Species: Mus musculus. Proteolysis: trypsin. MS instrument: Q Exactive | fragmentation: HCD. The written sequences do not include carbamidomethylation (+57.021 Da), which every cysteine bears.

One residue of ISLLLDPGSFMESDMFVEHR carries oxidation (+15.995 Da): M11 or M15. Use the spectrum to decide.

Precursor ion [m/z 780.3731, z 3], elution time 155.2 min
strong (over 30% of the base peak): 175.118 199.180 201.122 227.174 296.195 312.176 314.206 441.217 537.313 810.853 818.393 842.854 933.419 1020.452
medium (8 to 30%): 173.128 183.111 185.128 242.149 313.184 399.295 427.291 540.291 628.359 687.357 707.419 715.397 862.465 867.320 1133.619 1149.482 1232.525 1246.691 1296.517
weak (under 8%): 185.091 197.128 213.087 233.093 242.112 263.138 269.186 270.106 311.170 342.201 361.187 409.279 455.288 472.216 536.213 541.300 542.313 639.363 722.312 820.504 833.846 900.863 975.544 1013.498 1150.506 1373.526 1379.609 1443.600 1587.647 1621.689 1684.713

Checked against y6 at 818.393, y7 at 933.419 and y8 at 1020.452: M11 fits, no fit for M15. The modified site is M11, giving ISLLLDPGSFM[+15.9949]ESDMFVEHR.

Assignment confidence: 99%
Matched peaks:
ion	m/z
a2	173.128
y1	175.118
b2-H2O	183.111
internal-DP-CO	185.091
internal-LL-CO	199.180
b2	201.122
internal-DP	213.087
internal-LL	227.174
internal-PGS	242.112
internal-DPG	270.106
b3-H2O	296.195
y2	312.176
b3	314.206
internal-LLD	342.201
a4	399.295
b4-H2O	409.279
b4	427.291
y3	441.217
internal-PGSFM[+15.9949]	536.213
y4	540.291
y5	687.357
y14-CH4SO²⁺	810.853
y6	818.393
y14-H2O²⁺	833.846
y14²⁺	842.854
y7	933.419
y8	1020.452
y9	1149.482
y10-CH4SO	1232.525
y10	1296.517
y11	1443.600
y13	1587.647
y14	1684.713
Another precursor seems to contribute: ALQLGTLFSPAEALK (2+), giving b2 185.128, b3 313.184, y6 628.359, y7 715.397, y8 862.465, y9 975.544, y11 1133.619, y12 1246.691